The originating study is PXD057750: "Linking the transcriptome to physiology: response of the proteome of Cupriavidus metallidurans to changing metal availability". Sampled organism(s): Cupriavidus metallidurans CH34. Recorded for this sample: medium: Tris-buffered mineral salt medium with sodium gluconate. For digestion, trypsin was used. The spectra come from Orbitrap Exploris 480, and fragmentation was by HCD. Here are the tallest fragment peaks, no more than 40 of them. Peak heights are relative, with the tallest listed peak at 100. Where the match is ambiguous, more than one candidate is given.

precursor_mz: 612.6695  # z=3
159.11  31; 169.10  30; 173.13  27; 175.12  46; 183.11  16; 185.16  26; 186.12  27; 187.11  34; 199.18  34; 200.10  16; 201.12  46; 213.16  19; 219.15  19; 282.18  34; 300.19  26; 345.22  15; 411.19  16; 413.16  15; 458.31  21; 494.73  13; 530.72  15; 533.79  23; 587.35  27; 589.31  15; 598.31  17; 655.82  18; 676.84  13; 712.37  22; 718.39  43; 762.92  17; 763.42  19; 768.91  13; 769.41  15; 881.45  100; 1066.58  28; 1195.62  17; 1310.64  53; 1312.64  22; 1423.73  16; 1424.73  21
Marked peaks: y1+ +R = 175.12 | y3+ +AV = 345.22 | y4+ +L = 458.31 | y5+ +E = 587.35 | y6+ +M = 718.39 | y7+ +Y = 881.45 | y8+ +K(cam) = 1066.58 | y8++ = 533.79 | y9+ +E = 1195.62 | y9++ = 598.31 | y10+ +D = 1310.64 | y10++ = 655.82 | y11+ +I = 1423.73 | y11++ = 712.37 | y12++ +L = 768.91 | b2+ +IS = 201.12 | b3+ +V = 300.19 | y9-H2O++ = 589.31 | b2-H2O+ = 183.11 | b3-H2O+ = 282.18 | a2+ = 173.13 | int. SV-CO = 159.11 | int. SV-H2O = 169.10 | int. VL-CO = 185.16 | int. SV = 187.11 | int. VL = 213.16 | y11+ iso1 = 1424.73
Candidate sequences:
- ISVLIDEK(cam)YMELAVR | 90%
Precursor error: +0.2 ppm
Share of listed intensity explained: 77%
Bond coverage: 12 of 14
From protein: Aspartokinase (lysC, Q1LPF1)
Position in protein: 391-405
Precursor neutral mass: 1834.987 Da
Residues the ladder does not order: I1-S2, A13-V14